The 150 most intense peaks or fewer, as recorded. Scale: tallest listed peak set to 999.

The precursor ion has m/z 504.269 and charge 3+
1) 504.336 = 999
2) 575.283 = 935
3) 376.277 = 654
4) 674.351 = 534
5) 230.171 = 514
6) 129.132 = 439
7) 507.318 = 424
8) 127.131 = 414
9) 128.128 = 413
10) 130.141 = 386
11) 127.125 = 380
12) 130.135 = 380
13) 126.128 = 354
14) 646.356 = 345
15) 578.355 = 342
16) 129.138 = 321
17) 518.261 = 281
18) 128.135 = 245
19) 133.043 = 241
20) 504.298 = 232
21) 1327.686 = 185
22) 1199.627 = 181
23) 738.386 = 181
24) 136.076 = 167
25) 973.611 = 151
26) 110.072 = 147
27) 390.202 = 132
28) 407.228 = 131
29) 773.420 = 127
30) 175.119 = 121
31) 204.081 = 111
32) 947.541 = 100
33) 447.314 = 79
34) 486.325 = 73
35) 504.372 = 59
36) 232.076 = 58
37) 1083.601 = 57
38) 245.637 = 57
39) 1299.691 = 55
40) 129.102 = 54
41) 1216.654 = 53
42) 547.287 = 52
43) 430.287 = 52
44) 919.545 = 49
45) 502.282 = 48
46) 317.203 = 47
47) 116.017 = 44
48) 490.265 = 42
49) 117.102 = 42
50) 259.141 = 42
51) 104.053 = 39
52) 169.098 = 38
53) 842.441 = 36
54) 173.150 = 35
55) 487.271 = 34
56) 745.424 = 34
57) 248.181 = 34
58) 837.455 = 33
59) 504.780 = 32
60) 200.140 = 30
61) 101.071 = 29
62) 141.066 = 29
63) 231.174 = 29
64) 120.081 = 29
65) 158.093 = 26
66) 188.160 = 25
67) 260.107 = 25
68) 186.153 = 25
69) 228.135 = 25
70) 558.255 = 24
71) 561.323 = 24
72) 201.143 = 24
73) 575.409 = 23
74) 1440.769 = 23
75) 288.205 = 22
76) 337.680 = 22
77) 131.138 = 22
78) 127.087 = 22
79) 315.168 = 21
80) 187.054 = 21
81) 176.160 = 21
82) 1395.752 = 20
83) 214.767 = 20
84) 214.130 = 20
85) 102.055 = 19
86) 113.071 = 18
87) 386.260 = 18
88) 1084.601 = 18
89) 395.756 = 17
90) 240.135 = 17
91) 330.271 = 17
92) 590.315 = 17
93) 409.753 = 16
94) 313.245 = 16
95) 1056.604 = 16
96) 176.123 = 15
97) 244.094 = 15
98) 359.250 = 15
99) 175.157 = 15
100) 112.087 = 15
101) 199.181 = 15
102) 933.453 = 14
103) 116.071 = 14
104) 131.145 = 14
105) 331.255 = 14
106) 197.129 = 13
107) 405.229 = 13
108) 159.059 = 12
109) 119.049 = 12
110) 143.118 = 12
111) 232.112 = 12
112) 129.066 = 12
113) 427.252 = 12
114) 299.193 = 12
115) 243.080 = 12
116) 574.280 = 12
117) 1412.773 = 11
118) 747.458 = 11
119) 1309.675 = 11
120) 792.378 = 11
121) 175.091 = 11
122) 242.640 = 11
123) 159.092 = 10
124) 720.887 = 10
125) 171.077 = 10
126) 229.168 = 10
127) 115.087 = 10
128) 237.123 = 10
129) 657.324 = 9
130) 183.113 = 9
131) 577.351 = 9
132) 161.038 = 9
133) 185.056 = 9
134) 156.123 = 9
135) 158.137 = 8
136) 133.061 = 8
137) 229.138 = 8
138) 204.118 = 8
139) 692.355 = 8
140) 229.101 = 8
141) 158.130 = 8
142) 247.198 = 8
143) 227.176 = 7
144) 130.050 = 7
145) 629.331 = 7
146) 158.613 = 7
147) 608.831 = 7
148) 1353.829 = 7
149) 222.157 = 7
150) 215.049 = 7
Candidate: (+229.16)-C(+57.02)QGVVC(+57.02)AMK(+229.16) (confident, 99%)
Calculated mass: 1509.7872 Da
Matched intensity: 65%
Bond coverage: 8 of 8
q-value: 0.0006
Neutral mass: 1509.785 Da
Fragment matches: Q immonium at 101.071, M immonium at 104.053, reporter ion at 126.128, reporter ion at 127.125, reporter ion at 127.131, reporter ion at 128.128, reporter ion at 128.135, reporter ion at 129.132, reporter ion at 129.138, reporter ion at 130.135, reporter ion at 130.141, reporter ion at 131.138, reporter ion at 131.145, C(cam) immonium at 133.043, int(C(+57.02)A-CO) at 204.081, intact tag at 230.171, intact tag isotope at 231.174, int(C(+57.02)A) at 232.076, int(VC(+57.02)-CO) at 232.112, int(VC(+57.02)) at 260.107, y1-NH3 at 359.250, y1 at 376.277, b1 at 390.202, a2 at 490.265, y2 at 507.318, b2 at 518.261, a3 at 547.287, b3-NH3 at 558.255, y3-NH3 at 561.323, b3 at 575.283, y3 at 578.355, a4 at 646.356, b4-NH3 at 657.324, b4 at 674.351, y4 at 738.386, a5 at 745.424, b5 at 773.420, y5 at 837.455, b6 at 933.453

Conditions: The sample comes from Homo sapiens. Experimental condition: strain: iPSC line with NKX2-1 GFP and SFTPC tdTomato reporters; material: iPSC-derived alveolar epithelial type 2 cells; genotype: doxycycline-inducible KRAS G12D in AAVS1; extract: whole proteome; tmt mix: doxycycline vs vehicle. Proteins were proteolysed with trypsin. Instrument = Q Exactive HF-X. The software merged each recognised isotope cluster into one peak at charge 1.